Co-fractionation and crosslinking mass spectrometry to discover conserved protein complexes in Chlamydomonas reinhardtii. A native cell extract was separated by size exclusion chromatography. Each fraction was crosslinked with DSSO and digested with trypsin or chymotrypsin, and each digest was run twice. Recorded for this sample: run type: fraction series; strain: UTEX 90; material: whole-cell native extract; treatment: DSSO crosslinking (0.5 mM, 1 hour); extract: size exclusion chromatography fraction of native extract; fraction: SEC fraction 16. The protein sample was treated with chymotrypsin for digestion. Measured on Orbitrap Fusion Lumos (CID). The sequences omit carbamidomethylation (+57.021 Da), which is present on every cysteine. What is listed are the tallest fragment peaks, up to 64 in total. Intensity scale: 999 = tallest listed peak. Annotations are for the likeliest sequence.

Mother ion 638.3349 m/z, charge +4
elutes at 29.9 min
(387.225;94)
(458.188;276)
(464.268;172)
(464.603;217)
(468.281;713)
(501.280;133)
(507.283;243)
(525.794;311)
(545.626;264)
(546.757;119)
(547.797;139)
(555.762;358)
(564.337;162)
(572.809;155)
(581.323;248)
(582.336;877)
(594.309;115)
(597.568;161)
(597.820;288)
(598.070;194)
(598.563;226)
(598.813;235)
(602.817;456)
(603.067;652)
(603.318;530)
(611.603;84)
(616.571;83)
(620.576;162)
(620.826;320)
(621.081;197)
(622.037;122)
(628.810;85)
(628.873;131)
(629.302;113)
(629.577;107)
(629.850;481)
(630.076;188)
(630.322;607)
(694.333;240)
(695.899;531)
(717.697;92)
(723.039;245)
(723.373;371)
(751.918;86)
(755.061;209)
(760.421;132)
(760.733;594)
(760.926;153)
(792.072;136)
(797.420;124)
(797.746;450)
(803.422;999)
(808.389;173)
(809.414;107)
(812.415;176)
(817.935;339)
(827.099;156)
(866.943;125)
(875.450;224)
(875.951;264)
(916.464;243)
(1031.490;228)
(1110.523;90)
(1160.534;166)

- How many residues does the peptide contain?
  Number of residues: 21.

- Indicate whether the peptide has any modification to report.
  Nope.

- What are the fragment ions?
  * 468.281 = y7(2+)
* 525.794 = y8(2+) +D
* 582.336 = y9(2+) +I
* 695.899 = y11(2+) +NL
* 464.268 = y11(3+)
* 760.421 = y12(2+) +E
* 507.283 = y12(3+)
* 817.935 = y13(2+) +D
* 545.626 = y13(3+)
* 875.450 = y14(2+) +D
* 723.039 = y17(3+) +RNF
* 760.733 = y18(3+) +I
* 803.422 = y19(3+) +Q
* 602.817 = y19(4+)
* 827.099 = y20(3+) +A
* 620.576 = y20(4+)
* 916.464 = b8
* 1031.490 = b9 +D
* 1160.534 = b10 +E
* 694.333 = b12(2+) +NL
* 808.389 = b14(2+) +ID
* 809.414 = y13-17(2+)
* 464.603 = y11(3+) iso1
* 603.067 = y19(4+) iso1
* 603.318 = y19(4+) iso2
* 620.826 = y20(4+) iso1
* 621.081 = y20(4+) iso2
* 723.373 = y17(3+) iso1
* 760.926 = y12(2+) iso1
* 875.951 = y14(2+) iso1

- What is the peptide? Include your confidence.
  AAQIRNFDDENLIDKKNARRY
Probability: 99%